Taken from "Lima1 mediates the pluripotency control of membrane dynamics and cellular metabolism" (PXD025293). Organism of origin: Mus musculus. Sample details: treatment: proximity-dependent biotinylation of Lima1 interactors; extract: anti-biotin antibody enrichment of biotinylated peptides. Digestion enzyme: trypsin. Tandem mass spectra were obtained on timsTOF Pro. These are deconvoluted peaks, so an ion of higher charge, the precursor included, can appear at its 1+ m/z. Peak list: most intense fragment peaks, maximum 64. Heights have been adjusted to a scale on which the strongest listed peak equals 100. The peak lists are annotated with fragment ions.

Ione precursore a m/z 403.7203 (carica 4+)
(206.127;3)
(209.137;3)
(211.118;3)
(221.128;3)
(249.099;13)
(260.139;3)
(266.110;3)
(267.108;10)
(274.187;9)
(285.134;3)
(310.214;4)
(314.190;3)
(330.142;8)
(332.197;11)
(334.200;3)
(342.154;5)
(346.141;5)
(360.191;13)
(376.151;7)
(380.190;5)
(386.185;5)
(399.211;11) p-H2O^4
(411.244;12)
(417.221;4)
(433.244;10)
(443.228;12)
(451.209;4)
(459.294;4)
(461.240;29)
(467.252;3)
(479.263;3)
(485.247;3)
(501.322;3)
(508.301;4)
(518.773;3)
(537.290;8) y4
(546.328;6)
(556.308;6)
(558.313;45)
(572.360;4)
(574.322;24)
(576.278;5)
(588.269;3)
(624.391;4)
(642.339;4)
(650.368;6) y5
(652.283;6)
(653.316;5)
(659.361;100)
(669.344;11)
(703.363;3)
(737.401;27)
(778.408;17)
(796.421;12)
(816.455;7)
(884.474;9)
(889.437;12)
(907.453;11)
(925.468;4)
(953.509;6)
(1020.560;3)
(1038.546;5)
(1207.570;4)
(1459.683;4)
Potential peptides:
1. VGATAAVYSAAILEYL (confidence 0.55)
2. another sequence or form (confidence 0.45)
Observed mass: 1610.852 Da